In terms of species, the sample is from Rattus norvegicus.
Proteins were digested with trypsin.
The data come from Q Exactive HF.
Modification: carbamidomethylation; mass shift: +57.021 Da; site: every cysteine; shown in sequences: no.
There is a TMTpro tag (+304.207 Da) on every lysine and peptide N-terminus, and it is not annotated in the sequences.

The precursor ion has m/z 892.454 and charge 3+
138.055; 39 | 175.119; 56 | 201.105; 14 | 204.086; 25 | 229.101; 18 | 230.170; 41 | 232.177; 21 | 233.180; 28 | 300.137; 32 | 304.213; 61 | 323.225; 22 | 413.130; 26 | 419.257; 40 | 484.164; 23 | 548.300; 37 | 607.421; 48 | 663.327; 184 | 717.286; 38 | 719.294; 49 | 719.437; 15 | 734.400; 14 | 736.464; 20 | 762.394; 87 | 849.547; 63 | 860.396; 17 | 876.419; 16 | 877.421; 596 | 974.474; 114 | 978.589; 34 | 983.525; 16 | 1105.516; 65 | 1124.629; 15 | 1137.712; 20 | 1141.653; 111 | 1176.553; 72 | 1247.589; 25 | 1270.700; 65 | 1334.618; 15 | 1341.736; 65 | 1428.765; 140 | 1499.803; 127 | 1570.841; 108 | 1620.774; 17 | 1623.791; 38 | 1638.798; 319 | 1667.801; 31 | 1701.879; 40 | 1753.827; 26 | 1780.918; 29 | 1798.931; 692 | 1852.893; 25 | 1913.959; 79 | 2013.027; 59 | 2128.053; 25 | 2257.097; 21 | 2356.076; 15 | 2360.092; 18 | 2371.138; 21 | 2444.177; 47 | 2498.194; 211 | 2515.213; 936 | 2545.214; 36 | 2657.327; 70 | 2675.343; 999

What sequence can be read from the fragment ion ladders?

Precursor: m/z 892.454; charge: 3+; neutral mass: 2674.340 Da.

y ladder, read from the C-terminal end, beginning with water plus a proton (19.018):
y1 175.119: +156.101 = R
y2 607.421: +432.302 = K(+304.21)
y3 736.464: +129.043 = E
y4 849.547: +113.083 = L/I
y5 978.589: +129.042 = E
y6 1141.653: +163.064 = Y
y7 1270.700: +129.047 = E
y8 1341.736: +71.036 = A
y9 1428.765: +87.029 = S
y10 1499.803: +71.038 = A
y11 1570.841: +71.038 = A
y12 1701.879: +131.038 = M
y13 1798.931: +97.052 = P
y14 1913.959: +115.028 = D
y15 2013.027: +99.068 = V
y16 2128.053: +115.026 = D
y17 2257.097: +129.044 = E
MH+ exceeds the last y ion by 418.25, corresponding to N with the terminal +304.21

Reading the b ions from the N-terminus, with a proton (1.007) as the start:
b1 419.257: +418.250 = N with the terminal +304.21
b2 548.300: +129.043 = E
b3 663.327: +115.027 = D
b4 762.394: +99.067 = V
b5 877.421: +115.027 = D
b6 974.474: +97.053 = P
b7 1105.516: +131.042 = M
b8 1176.553: +71.037 = A
b9 1247.589: +71.036 = A
b10 1334.618: +87.029 = S

The peptide comes out as NEDVDPMAASAEYELEKR, calculated mass 2674.341 Da. Note that the steps do not separate L from I.

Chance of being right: 99%
Identified fragments: 2675.343 parent; 1798.931 y13; 877.421 b5; 663.327 b3; 1428.765 y9; 1499.803 y10; 974.474 b6; 1141.653 y6; 1570.841 y11; 762.394 b4; 1913.959 y14; 1176.553 b8; 1341.736 y8; 1105.516 b7; 1270.700 y7; 849.547 y4; 304.213 y2(2+); 2013.027 y15; 175.119 y1; 607.421 y2; 419.257 b1; 1701.879 y12; 548.300 b2; 978.589 y5; 300.137 internal-PMA; 1780.918 y13-H2O; 2128.053 y16; 1247.589 b9; 2257.097 y17; 736.464 y3; 229.101 internal-PM; 860.396 b5-NH3; 1124.629 y6-NH3; 1334.618 b10; 719.437 y3-NH3; 201.105 internal-PM-CO; 734.400 a4